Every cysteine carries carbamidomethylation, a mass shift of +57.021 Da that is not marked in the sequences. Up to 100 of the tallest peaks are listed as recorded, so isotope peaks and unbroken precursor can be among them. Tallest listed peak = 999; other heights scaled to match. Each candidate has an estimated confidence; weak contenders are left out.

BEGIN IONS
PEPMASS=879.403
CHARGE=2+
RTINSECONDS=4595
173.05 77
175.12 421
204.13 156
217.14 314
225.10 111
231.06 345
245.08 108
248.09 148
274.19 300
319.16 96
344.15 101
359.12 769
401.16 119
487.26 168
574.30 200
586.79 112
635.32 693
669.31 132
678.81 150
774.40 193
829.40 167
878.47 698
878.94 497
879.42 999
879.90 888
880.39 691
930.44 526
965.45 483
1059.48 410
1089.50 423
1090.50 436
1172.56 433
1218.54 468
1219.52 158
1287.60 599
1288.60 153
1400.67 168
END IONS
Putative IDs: {"MIASHEAEDELEEVR": "90%"}
Species: Ruegeria pomeroyi
Order taken from the database: M1-H5, A7-D9, E10-E13
Marked peaks: y_1+ 175.12, a_2+ 217.14, y_2+ 274.19, y_6+ 774.40, y_9+ 1089.50, y_9+ iso1 1090.50, y_10+ 1218.54

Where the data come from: Organisms in this study: Alteromonas macleodii and Ruegeria pomeroyi DSS-3. Digestion: trypsin. For these measurements the instrument was Orbitrap Fusion.